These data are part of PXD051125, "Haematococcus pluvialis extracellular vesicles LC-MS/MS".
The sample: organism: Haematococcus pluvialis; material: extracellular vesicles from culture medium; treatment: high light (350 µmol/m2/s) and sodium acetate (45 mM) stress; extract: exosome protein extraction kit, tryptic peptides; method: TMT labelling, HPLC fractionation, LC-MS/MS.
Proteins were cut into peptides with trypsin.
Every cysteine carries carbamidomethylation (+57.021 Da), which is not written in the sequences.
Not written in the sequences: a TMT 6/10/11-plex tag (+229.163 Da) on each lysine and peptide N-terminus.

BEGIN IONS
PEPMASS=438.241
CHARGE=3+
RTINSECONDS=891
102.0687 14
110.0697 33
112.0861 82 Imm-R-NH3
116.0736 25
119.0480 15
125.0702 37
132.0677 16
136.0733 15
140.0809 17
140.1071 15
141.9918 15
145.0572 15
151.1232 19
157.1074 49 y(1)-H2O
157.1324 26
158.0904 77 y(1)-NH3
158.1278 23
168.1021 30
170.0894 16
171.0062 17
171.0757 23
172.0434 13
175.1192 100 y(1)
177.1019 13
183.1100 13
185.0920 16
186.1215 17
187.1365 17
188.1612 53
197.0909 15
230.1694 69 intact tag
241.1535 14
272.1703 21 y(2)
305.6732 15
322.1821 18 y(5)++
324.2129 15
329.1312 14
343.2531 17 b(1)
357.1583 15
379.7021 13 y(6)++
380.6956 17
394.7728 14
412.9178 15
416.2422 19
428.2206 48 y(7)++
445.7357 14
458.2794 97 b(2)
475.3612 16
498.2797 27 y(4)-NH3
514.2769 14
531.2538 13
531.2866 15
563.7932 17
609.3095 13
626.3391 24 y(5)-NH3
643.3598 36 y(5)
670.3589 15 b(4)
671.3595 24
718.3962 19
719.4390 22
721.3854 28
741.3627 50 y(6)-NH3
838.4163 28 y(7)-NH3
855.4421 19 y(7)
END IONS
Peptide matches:
1) LDPDQSRPR [99%]
Modified residues: only the fixed ones; Formula: C52[13C]4H94N17[15N]O18; Calculated monoisotopic mass: 1311.7098 Da; Explained intensity: 48%; Cleavages seen: 6 of 8; Order not shown by the fragments: Q5-R7